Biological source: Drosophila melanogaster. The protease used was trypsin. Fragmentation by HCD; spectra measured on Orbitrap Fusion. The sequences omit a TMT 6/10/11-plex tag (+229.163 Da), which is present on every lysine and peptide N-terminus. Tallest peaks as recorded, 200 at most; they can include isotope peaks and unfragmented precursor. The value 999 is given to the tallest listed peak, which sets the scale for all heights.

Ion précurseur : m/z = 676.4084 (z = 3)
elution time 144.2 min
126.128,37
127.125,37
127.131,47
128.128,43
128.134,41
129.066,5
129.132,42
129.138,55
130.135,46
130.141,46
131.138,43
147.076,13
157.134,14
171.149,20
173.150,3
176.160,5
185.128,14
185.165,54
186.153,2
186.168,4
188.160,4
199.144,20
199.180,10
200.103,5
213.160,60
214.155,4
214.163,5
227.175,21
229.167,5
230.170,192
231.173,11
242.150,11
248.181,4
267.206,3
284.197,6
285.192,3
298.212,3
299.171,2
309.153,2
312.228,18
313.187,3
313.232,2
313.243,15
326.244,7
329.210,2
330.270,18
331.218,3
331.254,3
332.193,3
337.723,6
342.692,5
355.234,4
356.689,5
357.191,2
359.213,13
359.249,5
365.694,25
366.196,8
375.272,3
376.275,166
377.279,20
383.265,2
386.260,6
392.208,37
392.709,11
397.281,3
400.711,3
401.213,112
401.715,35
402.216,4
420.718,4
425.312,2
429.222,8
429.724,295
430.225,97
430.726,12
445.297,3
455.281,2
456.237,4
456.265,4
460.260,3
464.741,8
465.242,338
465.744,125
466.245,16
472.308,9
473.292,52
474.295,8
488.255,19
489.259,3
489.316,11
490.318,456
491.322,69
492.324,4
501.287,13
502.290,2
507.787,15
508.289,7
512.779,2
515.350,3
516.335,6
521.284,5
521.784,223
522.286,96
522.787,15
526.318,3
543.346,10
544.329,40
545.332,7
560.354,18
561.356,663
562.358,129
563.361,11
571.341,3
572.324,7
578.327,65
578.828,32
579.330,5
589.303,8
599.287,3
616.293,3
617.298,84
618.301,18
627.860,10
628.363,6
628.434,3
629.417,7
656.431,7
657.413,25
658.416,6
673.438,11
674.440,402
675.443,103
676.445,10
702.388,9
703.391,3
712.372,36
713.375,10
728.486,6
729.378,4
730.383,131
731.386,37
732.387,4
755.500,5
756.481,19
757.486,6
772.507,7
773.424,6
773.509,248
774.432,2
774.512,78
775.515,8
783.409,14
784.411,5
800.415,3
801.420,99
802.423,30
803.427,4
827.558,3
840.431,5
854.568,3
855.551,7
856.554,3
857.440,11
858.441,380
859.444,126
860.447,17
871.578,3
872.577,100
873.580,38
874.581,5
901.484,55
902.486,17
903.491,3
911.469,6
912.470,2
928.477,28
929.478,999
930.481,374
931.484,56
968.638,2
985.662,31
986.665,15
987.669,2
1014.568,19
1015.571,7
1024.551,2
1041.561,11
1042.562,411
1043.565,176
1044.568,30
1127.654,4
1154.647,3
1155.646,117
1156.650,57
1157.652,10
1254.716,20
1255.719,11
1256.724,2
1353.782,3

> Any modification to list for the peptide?
The answer is no.

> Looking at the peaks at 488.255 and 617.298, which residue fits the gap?
They sit 129.043 apart, and that matches glutamate (E) (residue mass 129.043).

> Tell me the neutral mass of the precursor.
Result 2026.203 Da; calc: (m/z − 1.00728) × 3.

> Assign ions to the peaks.
y1 (376.275); y2 (490.318); y3 (561.356); y4 (674.440); y4²⁺ (337.723); y5 (773.509); y6 (872.577); y7 (985.662); b1 (359.213); b2 (488.255); b3 (617.298); b4 (730.383); b5 (801.420); b6 (858.441); b7 (929.478); b8 (1042.562); b9 (1155.646); b10 (1254.716); b11 (1353.782); y1-NH3 (359.249); y2-H2O (472.308); y2-NH3 (473.292); y3-H2O (543.346); y3-NH3 (544.329); y4-H2O (656.431); y4-NH3 (657.413); y4-NH3²⁺ (329.210); y5-NH3 (756.481); y6-NH3 (855.551); y7-NH3 (968.638); b3-H2O (599.287); b4-H2O (712.372); b5-H2O (783.409); b6-H2O (840.431); b7-H2O (911.469); b8-H2O (1024.551); a1 (331.218); a2 (460.260); a3 (589.303); a4 (702.388); a5 (773.424); a7 (901.484); a8 (1014.568); a9 (1127.654); int(AG) (129.066); int(LA-CO) (157.134); int(VV-CO) (171.149); int(LA) (185.128); int(LV-CO) (185.165); int(VV) (199.144); int(IL-CO) (199.180); int(AGA) (200.103); int(LV) (213.160); int(IL) (227.175); int(LAG) (242.150); int(VLA) (284.197); int(AIL) (298.212); int(LAN) (299.171); int(LVV) (312.228); int(LAGA) (313.187); int(ILV) (326.244); int(GAIL) (355.234); int(VVLA) (383.265); int(AILV) (397.281); int(ILVV) (425.312); cleaved tag (230.170); reporter ion (126.128); reporter ion (127.125); reporter ion (127.131); reporter ion (128.128); reporter ion (128.134); reporter ion (129.132); reporter ion (129.138); reporter ion (130.135); reporter ion (130.141); reporter ion (131.138); int(LV-CO)+i (186.168); int(LV)+i (214.163); cleaved tag+i (231.173); int(LVV)+i (313.232); y1+i (377.279); y2-NH3+i (474.295); b2+i (489.259); y2+i (491.322); y2+2i (492.324); y3-NH3+i (545.332); y3+i (562.358); y3+2i (563.361); b3+i (618.301); y4-NH3+i (658.416); y4+i (675.443); y4+2i (676.445); a4+i (703.391); b4-H2O+i (713.375); b4+i (731.386); b4+2i (732.387); y5-NH3+i (757.486); a5+i (774.432); y5+i (774.512); y5+2i (775.515); b5-H2O+i (784.411); b5+i (802.423); b5+2i (803.427); y6-NH3+i (856.554); b6+i (859.444); b6+2i (860.447); y6+i (873.580); y6+2i (874.581); a7+i (902.486); a7+2i (903.491); b7-H2O+i (912.470); b7+i (930.481); b7+2i (931.484); y7+i (986.665); y7+2i (987.669); a8+i (1015.571); b8+i (1043.565); b8+2i (1044.568); b9+i (1156.650); b9+2i (1157.652); b10+i (1255.719); b10+2i (1256.724)

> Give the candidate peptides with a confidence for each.
* EEELAGAILVVLANK: 0.99

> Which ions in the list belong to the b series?
b1, b2, b3, b4, b5, b6, b7, b8, b9, b10 and b11.